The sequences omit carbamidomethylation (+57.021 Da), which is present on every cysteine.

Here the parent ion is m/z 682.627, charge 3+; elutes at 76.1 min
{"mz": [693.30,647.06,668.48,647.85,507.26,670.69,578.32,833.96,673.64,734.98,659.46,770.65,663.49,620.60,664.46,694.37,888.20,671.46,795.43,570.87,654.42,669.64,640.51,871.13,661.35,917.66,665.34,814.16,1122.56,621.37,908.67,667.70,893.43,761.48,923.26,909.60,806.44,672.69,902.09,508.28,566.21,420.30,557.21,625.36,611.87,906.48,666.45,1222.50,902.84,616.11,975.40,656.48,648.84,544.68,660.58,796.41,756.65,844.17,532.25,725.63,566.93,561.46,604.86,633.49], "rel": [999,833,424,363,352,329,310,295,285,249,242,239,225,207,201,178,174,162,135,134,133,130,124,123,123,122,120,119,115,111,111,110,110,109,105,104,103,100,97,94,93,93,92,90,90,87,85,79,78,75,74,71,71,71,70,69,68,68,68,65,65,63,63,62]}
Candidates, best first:
1. ELYEHAYSCSLDASNMR (0.99)
Modifications: only the fixed ones; Chemical formula: C85H128N24O31S2; Matched intensity: 39%; Bond coverage: 9 of 16; Measured neutral mass: 2044.859 Da; Stretches of unproven order: E1-E4, H5-Y7, S8-C9, M16-R17
Labelled peaks: 420.30 is y3 +NMR | 507.26 is y4 +S | 578.32 is y5 +A | 693.30 is y6 +D | 806.44 is y7 +L | 893.43 is y8 +S | 570.87 is y10(2+) +SC | 756.65 is y13(2+) +HAY | 906.48 is b7 | 734.98 is b12(2+) | 770.65 is b13(2+) +A | 814.16 is b14(2+) +S | 871.13 is b15(2+) +N | 975.40 is b8-H2O | 1222.50 is b10-H2O | 611.87 is b10-H2O(2+) | 668.48 is b11-H2O(2+) | 761.48 is b13-H2O(2+) | 508.28 is y4 13C | 694.37 is y6 13C

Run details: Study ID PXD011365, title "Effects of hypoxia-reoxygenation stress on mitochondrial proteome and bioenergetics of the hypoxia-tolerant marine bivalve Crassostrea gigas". Organism: Magallana gigas. Conditions of this sample: material: gill mitochondria; extract: phosphoprotein-enriched mitochondrial proteins. Digested with trypsin. Fragmentation mode: CID. Fragment masses are of low resolution, good to about 0.5 m/z.